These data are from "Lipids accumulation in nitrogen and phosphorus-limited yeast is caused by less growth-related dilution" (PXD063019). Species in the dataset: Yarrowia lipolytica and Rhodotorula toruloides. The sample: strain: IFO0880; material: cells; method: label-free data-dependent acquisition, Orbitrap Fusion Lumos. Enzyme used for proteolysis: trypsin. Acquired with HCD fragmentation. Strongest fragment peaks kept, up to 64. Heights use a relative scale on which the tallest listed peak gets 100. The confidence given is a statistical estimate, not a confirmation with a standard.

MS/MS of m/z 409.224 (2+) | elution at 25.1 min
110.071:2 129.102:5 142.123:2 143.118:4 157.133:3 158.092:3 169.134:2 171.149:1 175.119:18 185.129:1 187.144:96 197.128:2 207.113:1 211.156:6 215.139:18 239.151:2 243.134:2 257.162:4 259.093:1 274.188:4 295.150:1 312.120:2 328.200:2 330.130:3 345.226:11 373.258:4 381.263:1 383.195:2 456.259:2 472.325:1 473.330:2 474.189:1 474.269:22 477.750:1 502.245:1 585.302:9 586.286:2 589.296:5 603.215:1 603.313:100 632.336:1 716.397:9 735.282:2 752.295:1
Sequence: TLEEAVR
Reliability: 0.75
Close rivals: TIEEAVR (confidence 0.20)
Measured neutral mass: 816.433 Da
Labelled peaks (top candidate):
- y1-NH3, 158.09
- y1, 175.12
- a2, 187.14
- b2-H2O, 197.13
- b2, 215.14
- int LE, 243.13
- y2-NH3, 257.16
- int EE, 259.09
- y2, 274.19
- int EEA-H2O, 312.12
- y3-NH3, 328.20
- int EEA, 330.13
- y3, 345.23
- y4-H2O, 456.26
- y4, 474.27
- y5-H2O, 585.30
- y5-NH3, 586.29
- y5, 603.31
- y6, 716.40